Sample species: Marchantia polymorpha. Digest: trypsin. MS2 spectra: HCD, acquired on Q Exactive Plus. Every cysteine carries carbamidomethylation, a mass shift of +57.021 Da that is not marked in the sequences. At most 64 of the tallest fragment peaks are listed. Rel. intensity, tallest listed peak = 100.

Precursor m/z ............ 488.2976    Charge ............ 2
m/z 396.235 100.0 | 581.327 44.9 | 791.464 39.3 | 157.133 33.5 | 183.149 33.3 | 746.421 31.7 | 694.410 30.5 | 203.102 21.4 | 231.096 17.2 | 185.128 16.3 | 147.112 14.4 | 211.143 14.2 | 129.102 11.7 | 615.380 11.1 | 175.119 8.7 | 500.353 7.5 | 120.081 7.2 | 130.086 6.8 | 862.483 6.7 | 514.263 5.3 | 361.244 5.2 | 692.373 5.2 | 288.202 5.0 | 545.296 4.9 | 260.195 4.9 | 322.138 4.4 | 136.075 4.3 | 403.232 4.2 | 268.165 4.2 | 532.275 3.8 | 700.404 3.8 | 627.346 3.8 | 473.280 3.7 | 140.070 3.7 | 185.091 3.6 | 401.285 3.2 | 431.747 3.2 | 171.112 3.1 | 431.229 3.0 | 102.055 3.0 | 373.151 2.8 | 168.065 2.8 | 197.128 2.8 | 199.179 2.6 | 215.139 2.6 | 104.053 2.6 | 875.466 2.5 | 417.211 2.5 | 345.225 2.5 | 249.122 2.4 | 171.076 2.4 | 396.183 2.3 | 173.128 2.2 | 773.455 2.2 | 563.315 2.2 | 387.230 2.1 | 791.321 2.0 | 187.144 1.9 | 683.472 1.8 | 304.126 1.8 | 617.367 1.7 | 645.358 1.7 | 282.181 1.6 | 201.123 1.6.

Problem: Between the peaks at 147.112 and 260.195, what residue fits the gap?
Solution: Observed difference: 113.083. Matching residue: leucine or isoleucine (L/I). Residue mass: 113.084.

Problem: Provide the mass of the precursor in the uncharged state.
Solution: The neutral mass is 974.581 Da, from (m/z − 1.00728) × 2.

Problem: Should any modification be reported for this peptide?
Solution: Modifications to report: none.

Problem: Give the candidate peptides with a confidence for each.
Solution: {"LAPLGYTLK": "confident, 99%"}

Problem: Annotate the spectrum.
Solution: [(129.102, "y1-H2O+"), (130.086, "y1-NH3+"), (136.075, "Y immonium"), (147.112, "y1+"), (157.133, "a2+"), (171.112, "internal LG"), (183.149, "internal PL-CO"), (185.128, "b2+"), (187.144, "internal TL-CO"), (197.128, "internal TL-H2O"), (211.143, "internal PL"), (215.139, "internal TL"), (260.195, "y2+"), (268.165, "internal PLG"), (282.181, "b3+"), (304.126, "internal GYT-H2O"), (322.138, "internal GYT"), (361.244, "y3+"), (387.230, "y7-H2O++"), (396.235, "y7++"), (431.229, "internal PLGY"), (532.275, "internal PLGYT"), (563.315, "y5-H2O+"), (581.327, "y5+"), (645.358, "internal PLGYTL"), (694.410, "y6+"), (773.455, "y7-H2O+"), (791.464, "y7+")]